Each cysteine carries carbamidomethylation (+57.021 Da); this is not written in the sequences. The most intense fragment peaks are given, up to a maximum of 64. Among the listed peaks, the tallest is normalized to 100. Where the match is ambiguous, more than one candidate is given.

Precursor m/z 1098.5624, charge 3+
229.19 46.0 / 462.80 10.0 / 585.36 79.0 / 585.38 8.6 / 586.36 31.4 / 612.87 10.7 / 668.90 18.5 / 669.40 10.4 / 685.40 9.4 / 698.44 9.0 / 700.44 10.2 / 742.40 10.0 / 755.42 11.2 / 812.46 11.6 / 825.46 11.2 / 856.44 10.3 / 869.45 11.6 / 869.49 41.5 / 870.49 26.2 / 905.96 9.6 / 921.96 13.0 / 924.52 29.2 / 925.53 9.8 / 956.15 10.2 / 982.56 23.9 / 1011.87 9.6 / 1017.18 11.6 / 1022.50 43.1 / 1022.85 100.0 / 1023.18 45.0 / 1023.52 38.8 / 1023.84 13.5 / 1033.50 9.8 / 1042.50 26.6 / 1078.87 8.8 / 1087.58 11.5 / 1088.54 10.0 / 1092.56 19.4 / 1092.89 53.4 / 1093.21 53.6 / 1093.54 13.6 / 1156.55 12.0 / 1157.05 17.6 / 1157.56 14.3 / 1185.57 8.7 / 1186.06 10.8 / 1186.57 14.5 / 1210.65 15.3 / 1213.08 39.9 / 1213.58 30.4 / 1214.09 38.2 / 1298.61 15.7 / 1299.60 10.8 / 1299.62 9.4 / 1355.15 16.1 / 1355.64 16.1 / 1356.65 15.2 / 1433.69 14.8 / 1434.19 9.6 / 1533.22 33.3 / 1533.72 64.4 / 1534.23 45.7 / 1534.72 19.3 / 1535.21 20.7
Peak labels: 229.19 y2 +PL, 585.36 y5 +RAE, 698.44 y6 +I, 812.46 y7 +N, 869.49 y8 +G, 982.56 y9 +L, 1210.65 y11 +LD, 742.40 y14++ +DSA, 921.96 y17++ +EET, 1186.06 y22++, 825.46 b8, 924.52 b9 +V, 462.80 b9++, 668.90 b13++, 905.96 b17++, 1042.50 b20++ +DSA, 1157.05 b22++ +LD, 1213.08 b23++ +L, 1298.61 b25++ +GN, 1355.15 b26++ +I, 956.15 b27+++ +R, 1533.72 b29++ +AE, 1022.85 b29+++, 1033.50 b20-H2O++, 1433.69 b27++ or b14-H2O, 1092.89 p-H2O+++, 870.49 y8 M+1, 925.53 b9 M+1
Possible sequences:
- IVRGDNVAVIGEIDEETDSALDLGNIRAEPL (90%)
Modified residues: none | Elemental formula: C140H233N39O52 | Calculated monoisotopic mass: 3292.6787 Da | Bonds covered: 13 of 30 | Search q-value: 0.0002 | Protein match: U6 snRNA-associated Sm-like protein LSm8 (LSM8, O95777) | Protein positions: 61-91 | Species: Homo sapiens | Stretches of unproven order: I1-A8, I10-I13, E15-T17, D18-A20, L21-D22, A28-E29, P30-L31

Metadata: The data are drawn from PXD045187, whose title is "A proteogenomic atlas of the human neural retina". The sample was prepared from Homo sapiens. Conditions of this sample: material: neural retina; clinical group: healthy (no visual impairment). For digestion, chymotrypsin was used. Spectra from timsTOF Pro 2. Low-resolution MS/MS; allow 0.5 m/z on fragment masses.